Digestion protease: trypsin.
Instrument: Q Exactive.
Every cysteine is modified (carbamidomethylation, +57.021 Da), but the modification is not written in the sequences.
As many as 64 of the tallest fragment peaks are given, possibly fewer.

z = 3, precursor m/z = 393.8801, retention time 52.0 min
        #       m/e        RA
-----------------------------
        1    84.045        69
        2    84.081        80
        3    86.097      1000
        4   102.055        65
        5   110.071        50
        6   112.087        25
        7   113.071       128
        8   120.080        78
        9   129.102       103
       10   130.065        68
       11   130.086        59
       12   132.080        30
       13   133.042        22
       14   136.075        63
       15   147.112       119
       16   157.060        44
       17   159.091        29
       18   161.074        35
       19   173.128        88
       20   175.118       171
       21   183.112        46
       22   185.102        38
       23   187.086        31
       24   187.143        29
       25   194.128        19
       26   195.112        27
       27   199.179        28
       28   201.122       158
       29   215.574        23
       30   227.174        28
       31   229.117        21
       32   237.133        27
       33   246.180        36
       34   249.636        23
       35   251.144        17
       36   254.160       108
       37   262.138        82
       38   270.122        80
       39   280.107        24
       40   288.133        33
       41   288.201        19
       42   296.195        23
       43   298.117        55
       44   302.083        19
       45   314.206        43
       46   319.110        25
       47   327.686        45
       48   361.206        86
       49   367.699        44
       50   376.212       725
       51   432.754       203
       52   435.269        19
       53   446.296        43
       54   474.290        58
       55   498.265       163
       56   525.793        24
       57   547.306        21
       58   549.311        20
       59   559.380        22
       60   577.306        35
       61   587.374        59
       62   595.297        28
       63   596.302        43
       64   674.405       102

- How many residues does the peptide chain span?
  Peptide length = 9 residues.

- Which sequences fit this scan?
  EWIPRPPER (almost certain)

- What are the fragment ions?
  84.045 immonium E-H2O, 86.097 immonium L/I, 102.055 a(1), 112.087 immonium R-NH3, 159.091 immonium W, 175.118 y(1), 195.112 PP internal, 249.636 y(4)++, 251.144 y(6)+++, 254.160 PR internal, 288.133 a(2), 298.117 b(2)-H2O, 327.686 y(5)++, 367.699 y(6)-NH3++, 376.212 y(6)++, 432.754 y(7)++, 498.265 y(4), 525.793 y(8)++, 577.306 PRPPE internal